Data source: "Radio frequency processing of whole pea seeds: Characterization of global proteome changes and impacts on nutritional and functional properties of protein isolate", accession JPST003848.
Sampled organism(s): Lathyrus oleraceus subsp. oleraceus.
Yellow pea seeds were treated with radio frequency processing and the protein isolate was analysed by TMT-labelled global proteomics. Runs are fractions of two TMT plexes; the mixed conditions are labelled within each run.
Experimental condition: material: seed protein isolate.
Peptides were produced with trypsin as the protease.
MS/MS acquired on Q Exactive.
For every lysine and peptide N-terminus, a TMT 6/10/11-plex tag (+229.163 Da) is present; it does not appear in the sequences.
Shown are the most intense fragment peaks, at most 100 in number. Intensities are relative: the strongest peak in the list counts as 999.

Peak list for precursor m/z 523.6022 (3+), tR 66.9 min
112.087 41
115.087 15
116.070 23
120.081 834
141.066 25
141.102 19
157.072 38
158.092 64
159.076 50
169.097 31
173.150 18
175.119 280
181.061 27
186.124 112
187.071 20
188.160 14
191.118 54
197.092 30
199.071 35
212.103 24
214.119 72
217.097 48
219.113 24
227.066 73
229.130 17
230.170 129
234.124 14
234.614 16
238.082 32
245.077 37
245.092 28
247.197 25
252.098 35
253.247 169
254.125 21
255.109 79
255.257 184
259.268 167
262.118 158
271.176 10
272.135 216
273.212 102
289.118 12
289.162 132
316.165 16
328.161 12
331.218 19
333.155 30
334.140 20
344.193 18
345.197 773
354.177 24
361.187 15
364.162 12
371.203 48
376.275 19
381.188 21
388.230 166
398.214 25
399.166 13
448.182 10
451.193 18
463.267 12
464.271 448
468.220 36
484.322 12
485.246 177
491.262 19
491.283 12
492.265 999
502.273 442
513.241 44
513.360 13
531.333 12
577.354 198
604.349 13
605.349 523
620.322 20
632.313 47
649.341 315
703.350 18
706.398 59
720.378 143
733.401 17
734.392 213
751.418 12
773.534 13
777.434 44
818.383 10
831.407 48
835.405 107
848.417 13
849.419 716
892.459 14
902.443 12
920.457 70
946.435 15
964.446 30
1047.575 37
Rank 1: DFLEDAFNVNR
Confidence: very strong, 99%
Elemental formula: C67[13C]4H106N17[15N]O22; Theoretical neutral mass: 1567.7834 Da; Precursor mass error: +0.9 ppm; Cleavages seen: 10 of 10; Neutral mass: 1567.785 Da
Annotated peaks:
imm R-NH3 112.087
imm F 120.081
y1-NH3 158.092
DA-CO internal 159.076
y1 175.119
NV-CO internal 186.124
DA internal 187.071
AF-CO internal 191.118
NV internal 214.119
AF internal 219.113
ED-H2O internal 227.066
whole tag 230.170
FN-CO internal 234.124
ED internal 245.077
FN internal 262.118
y2-NH3 272.135
y2 289.162
NVN internal 328.161
AFN internal 333.155
DAF internal 334.140
b1 345.197
FNV internal 361.187
y3-NH3 371.203
y3 388.230
DAFN internal 448.182
a2 464.271
y4-NH3 485.246
b2 492.265
y4 502.273
a3 577.354
b3 605.349
y5-NH3 632.313
y5 649.341
y6-NH3 703.350
a4 706.398
y6 720.378
b4 734.392
y7-NH3 818.383
b5-H2O 831.407
y7 835.405
b5 849.419
a6 892.459
b6-H2O 902.443
b6 920.457
y8-H2O 946.435
y8 964.446